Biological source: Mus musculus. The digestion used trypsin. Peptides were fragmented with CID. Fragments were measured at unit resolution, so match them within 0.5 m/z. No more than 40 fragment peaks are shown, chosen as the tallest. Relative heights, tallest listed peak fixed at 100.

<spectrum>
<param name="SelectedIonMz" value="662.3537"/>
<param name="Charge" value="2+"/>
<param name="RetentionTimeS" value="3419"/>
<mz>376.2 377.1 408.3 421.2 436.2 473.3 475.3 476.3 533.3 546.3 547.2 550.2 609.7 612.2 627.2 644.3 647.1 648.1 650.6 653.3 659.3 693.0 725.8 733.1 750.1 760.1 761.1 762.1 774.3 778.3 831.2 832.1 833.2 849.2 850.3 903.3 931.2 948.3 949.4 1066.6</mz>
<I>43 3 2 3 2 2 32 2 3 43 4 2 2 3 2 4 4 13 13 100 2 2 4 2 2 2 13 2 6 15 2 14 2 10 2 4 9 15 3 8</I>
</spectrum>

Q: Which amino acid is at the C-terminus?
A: Lysine, written K.

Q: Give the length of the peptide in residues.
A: Residue count: 9.

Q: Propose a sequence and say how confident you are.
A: QEYEDIAVK(+229.16)
Reliability: 99%

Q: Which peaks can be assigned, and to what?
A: {"376.2": "y1", "377.1": "y1 13C", "421.2": "b3", "475.3": "y2", "476.3": "y2 13C", "546.3": "y3", "547.2": "y3 13C", "550.2": "b4", "647.1": "b5-H2O", "648.1": "b5-NH3", "653.3": "precursor-H2O(2+)", "659.3": "y4", "761.1": "b6-NH3", "762.1": "b6-NH3 13C", "774.3": "y5", "778.3": "b6", "832.1": "b7-NH3", "833.2": "b7-NH3 13C", "849.2": "b7", "850.3": "b7 13C", "903.3": "y6", "931.2": "b8-NH3", "948.3": "b8", "949.4": "b8 13C", "1066.6": "y7"}

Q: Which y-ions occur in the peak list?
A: y1, y2, y3, y4, y5, y6 and y7.

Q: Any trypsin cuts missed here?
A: It has none.

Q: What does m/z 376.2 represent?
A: The peak at m/z 376.2 belongs to y1, i.e. the last residue (K), charge 1+.

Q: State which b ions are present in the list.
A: b3, b4, b6, b7 and b8.